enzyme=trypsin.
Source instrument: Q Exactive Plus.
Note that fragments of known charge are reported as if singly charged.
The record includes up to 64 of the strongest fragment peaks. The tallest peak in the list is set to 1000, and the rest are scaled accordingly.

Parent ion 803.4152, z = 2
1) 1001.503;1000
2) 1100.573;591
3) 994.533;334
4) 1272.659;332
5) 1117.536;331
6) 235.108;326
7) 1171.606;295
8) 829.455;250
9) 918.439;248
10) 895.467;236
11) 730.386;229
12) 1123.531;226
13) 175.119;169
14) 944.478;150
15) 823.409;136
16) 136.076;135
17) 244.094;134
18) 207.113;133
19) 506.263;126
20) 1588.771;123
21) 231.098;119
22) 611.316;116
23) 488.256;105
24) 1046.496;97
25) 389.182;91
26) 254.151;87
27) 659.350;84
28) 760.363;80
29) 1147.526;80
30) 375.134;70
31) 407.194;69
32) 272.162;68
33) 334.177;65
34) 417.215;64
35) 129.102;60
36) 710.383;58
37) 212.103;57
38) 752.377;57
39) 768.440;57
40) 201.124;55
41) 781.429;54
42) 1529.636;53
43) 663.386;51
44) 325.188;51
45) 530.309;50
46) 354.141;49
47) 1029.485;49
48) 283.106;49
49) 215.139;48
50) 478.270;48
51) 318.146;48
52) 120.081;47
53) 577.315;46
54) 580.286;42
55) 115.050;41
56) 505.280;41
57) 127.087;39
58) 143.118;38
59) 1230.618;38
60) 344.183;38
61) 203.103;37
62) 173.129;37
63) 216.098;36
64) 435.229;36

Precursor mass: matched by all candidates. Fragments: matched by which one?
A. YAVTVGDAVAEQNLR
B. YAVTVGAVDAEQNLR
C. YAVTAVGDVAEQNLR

C
How many b and y ions match? 10 for A, 10 for B and 14 for C.

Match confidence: 0.99
Peaks accounted for:
- 1001.50: y9
- 1100.57: y10
- 1272.66: y12
- 235.11: b2
- 1171.61: y11
- 829.46: y7
- 730.39: y6
- 175.12: y1
- 944.48: y8
- 136.08: Imm-Y
- 207.11: a2
- 506.26: b5
- 488.26: b5-H2O
- 254.15: int(AVT-H2O)
- 659.35: y5
- 272.16: int(AVT)
- 334.18: b3
- 417.22: b4-H2O
- 201.12: int(VT)
- 530.31: y4
- 478.27: a5
- 173.13: int(VT-CO)
- 435.23: b4